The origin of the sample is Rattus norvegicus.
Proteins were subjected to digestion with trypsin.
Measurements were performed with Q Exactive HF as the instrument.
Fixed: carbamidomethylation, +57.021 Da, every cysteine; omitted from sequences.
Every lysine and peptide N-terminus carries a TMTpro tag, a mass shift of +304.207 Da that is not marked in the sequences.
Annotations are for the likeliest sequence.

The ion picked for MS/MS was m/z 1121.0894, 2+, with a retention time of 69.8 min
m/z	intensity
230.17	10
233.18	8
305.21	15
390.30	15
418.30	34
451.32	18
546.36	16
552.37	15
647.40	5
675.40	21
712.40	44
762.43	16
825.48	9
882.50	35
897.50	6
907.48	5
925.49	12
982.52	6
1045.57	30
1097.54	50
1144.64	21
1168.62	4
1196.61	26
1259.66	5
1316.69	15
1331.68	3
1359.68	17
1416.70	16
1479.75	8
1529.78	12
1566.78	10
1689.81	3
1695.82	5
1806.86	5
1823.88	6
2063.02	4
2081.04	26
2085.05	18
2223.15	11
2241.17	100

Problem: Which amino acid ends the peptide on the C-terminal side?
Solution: It is lysine (K).

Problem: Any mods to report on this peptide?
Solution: No modifications to list.

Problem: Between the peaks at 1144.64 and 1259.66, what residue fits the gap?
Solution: The gap equals 115.02 and corresponds to aspartate (D), which has a residue mass of 115.03.

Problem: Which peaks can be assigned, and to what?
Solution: 451.32 y1 +K, 552.37 y2 +T, 712.40 y3 +C, 825.48 y4 +I, 882.50 y5 +G, 1045.57 y6 +Y, 1144.64 y7 +V, 1259.66 y8 +D, 1316.69 y9 +G, 1479.75 y10 +Y, 1566.78 y11 +S, 1695.82 y12 +E, 1823.88 y13 +Q, 418.30 b1 +I, 546.36 b2 +Q, 675.40 b3 +E, 762.43 b4 +S, 925.49 b5 +Y, 982.52 b6 +G, 1097.54 b7 +D, 1196.61 b8 +V, 1359.68 b9 +Y, 1416.70 b10 +G, 1529.78 b11 +I, 1689.81 b12 +C, 1806.86 y13-NH3, 907.48 b5-H2O, 390.30 a1, 647.40 a3, 897.50 a5, 1168.62 a8, 1331.68 a9, 2241.17 prec, 305.21 cleaved tag

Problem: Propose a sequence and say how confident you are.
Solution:
1. IQESYGDVYGICTK | firm

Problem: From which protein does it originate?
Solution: Plasma membrane calcium-transporting ATPase 1 (Atp2b1, P11505), residues 49 to 62.

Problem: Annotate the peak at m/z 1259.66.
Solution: Ion y8 is the peak at m/z 1259.66: the last 8 residues (DVYGICTK), charge 1+.

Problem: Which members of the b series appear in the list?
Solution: b1, b2, b3, b4, b5, b6, b7, b8, b9, b10, b11 and b12.

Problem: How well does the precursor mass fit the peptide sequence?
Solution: That is an error of -0.1 ppm, since the calculated m/z is 1121.0895.